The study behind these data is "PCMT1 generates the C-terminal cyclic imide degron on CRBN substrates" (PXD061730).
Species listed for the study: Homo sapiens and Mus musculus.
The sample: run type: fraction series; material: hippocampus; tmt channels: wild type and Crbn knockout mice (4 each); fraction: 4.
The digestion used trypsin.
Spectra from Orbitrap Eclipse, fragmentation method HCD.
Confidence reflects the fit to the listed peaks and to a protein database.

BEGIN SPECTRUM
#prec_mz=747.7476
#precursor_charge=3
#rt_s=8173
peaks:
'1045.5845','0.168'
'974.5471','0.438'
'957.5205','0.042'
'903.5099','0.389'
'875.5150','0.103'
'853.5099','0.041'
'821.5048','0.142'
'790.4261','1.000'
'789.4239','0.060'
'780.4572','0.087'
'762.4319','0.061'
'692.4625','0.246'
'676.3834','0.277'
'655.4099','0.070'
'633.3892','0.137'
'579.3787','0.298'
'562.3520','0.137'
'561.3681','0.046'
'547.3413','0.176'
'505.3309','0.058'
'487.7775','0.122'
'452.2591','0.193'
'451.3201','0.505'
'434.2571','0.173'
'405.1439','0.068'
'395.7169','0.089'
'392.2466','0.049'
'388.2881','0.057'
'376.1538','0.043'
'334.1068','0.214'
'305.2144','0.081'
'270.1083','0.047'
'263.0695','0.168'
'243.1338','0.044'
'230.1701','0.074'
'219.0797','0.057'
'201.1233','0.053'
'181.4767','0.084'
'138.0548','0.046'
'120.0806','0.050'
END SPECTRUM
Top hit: (tmtpro)-ELENLAAM(ox)DLELQK(tmtpro)
Reliability: 0.99
Formula: C85[13C]14H167N19[15N]4O32S
Calculated mass: 2240.2219 Da
Precursor mass error: -0.4 ppm
Explained intensity: 79%
Cleavages seen: 11 of 13
Precursor neutral mass: 2240.221 Da
Interpreted peaks: b4 (790.4261), y1 (451.3201), b6 (974.5471), b5 (903.5099), y2 (579.3787), b3 (676.3834), y3 (692.4625), int(AM(ox)D) (334.1068), b2 (547.3413), b1 (434.2571), b7 (1045.5845), int(M(ox)D) (263.0695), y4 (821.5048), y2-NH3 (562.3520), a5 (875.5150), tag ion (305.2144), int(AAM(ox)D) (405.1439), a4 (762.4319), int(AM(ox)) (219.0797), y2-H2O (561.3681), int(LE) (243.1338), int(M(ox)DL) (376.1538), b6-NH3 (957.5205)